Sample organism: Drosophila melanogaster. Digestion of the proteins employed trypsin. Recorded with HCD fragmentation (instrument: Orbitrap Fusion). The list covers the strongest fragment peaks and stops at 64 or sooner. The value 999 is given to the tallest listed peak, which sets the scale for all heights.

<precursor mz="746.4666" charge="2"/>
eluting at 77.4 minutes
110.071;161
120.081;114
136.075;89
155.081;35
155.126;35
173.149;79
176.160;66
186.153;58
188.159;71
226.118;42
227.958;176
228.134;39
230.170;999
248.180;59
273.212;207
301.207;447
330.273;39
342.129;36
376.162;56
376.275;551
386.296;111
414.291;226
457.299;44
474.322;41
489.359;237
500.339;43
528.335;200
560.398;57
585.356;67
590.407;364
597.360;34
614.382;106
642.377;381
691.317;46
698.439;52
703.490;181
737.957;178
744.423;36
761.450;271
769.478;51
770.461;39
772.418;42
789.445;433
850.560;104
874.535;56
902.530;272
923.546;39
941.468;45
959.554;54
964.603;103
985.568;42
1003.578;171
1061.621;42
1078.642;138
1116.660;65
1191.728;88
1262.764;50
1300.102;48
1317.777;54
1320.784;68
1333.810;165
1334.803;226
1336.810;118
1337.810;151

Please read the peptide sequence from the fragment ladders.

Precursor m/z 746.4666, charge 2+, neutral mass 1490.919 Da.

y series read C-terminus first; origin at water plus a proton (19.018):
y1 376.275: +357.257 = K(+229.16)
y2 489.359: +113.084 = L/I
y3 590.407: +101.048 = T
y4 703.490: +113.083 = L/I
y5 850.560: +147.070 = F
y6 964.603: +114.043 = N
y7 1078.642: +114.039 = N
y8 1191.728: +113.086 = L/I
Subtract the last y ion from the whole peptide (MH+): 300.20 = A with the terminal +229.16

Reading the b ions from the N-terminus, with a proton (1.007) as the start:
b1 301.207: +300.200 = A with the terminal +229.16
b2 414.291: +113.084 = L/I
b3 528.335: +114.044 = N
b4 642.377: +114.042 = N
b5 789.445: +147.068 = F
b6 902.530: +113.085 = L/I
b7 1003.578: +101.048 = T
b8 1116.660: +113.082 = L/I
Step from the final b ion to the whole peptide (MH+ - H2O): 357.26 = K(+229.16)

The matched peptide is [TMT6plex]-ALNNFITLK[TMT6plex], calculated mass 1490.923 Da. The ladders do not distinguish L from I.

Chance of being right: 99%
Peak identities:
  230.170 intact tag
  376.275 y1+
  301.207 b1+
  789.445 b5+
  642.377 b4+
  590.407 y3+
  902.530 b6+
  761.450 a5+
  489.359 y2+
  414.291 b2+
  273.212 a1+
  528.335 b3+
  703.490 y4+
  737.957 precursor-NH3++
  1003.578 b7+
  1078.642 y7+
  120.081 imm. F
  386.296 a2+
  614.382 a4+
  850.560 y5+
  964.603 y6+
  1191.728 y8+
  1116.660 b8+
  376.162 int. NNF
  874.535 a6+
  500.339 a3+
  772.418 b5-NH3+
  1061.621 y7-NH3+
  985.568 b7-H2O+
  228.134 int. LN